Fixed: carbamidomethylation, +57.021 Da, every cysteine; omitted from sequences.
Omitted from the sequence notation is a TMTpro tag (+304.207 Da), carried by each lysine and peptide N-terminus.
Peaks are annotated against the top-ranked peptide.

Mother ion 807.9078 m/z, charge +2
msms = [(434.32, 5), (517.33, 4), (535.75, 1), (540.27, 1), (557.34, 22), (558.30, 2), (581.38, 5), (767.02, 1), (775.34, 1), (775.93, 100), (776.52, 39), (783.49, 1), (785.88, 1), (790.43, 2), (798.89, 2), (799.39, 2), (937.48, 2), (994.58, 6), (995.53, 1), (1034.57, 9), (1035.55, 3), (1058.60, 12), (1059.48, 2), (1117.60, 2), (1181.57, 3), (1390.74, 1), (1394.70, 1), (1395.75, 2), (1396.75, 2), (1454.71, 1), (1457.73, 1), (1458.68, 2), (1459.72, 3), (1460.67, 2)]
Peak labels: 557.34 [y5], 1034.57 [y10], 1181.57 [y11], 434.32 [b1], 581.38 [b2], 1058.60 [b7], 798.89 [prec-18^2], 558.30 [y5 M+1], 1035.55 [y10 M+1], 1059.48 [b7 M+1]
Possible peptides:
1) EM(ox)PPGPEPPTSR (confident)
Explained intensity: 27%; Backbone bonds with an ion: 3 of 11; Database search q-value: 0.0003; Protein: Docking protein 3 (DOK3, Q7L591); Species: Homo sapiens; Measured neutral mass: 1613.801 Da; Residues whose order the peaks leave open: P3-E7, P8-R12

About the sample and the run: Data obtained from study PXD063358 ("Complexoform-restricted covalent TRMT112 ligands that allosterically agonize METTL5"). Source species: Homo sapiens. Recorded for this sample: strain: Ramos; material: cells; extract: streptavidin enrichment of probe-labelled proteins (protein-directed ABPP); method: TMT multiplex, MS3, Orbitrap; multiplexed conditions: DMSO or competitors FWG-1A, FWG-1B, FWG-2A, FWG-2B (50 µM, 3 h) followed by alkyne probes FWG-3A, FWG-3B, FWG-4A, FWG-4B (10 µM, 1 h); fraction: 03. enzyme=trypsin. Fragmented by CID. Low-resolution MS/MS; allow 0.5 m/z on fragment masses.